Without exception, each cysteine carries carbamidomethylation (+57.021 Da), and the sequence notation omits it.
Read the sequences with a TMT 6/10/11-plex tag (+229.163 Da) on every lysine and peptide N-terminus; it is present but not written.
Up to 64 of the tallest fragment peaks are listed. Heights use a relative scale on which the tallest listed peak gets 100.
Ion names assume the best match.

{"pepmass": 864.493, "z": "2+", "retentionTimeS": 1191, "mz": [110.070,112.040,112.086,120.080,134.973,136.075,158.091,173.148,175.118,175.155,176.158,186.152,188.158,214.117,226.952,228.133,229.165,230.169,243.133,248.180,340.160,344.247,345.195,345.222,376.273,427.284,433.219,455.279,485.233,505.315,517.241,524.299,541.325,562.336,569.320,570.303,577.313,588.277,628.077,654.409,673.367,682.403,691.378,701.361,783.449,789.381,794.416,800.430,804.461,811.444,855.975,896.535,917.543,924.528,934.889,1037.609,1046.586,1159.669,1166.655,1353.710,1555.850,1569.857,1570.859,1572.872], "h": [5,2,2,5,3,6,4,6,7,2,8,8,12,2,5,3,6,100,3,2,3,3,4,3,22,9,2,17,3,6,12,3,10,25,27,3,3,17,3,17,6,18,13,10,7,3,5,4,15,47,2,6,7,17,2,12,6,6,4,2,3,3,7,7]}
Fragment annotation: 230.169 tag ion | 811.444 b5 | 569.320 b3 | 562.336 y3 | 376.273 y1 | 682.403 b4 | 654.409 a4 | 455.279 b2 | 924.528 b6 | 804.461 y5 | 691.378 y4 | 1037.609 b7 | 541.325 a3 | 427.284 a2 | 783.449 a5 | 917.543 y6 | 505.315 y2 | 673.367 y4-H2O | 1159.669 y8 | 896.535 a6 | 1046.586 y7 | 794.416 b5-NH3 | 1166.655 b8 | 243.133 internal-LE | 228.133 internal-NL | 485.233 internal-QNLE | 855.975 prec-NH3²⁺
What it could be:
1. PQNLEILEGEK, 99%
Modifications: only the fixed ones
Calculated monoisotopic mass: 1726.9871 Da
Share of listed intensity explained: 69%
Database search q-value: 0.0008
Neutral mass: 1726.971 Da
Residues whose order the peaks leave open: P1-Q2

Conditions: Protease used: trypsin. The peptide ions were fragmented by HCD.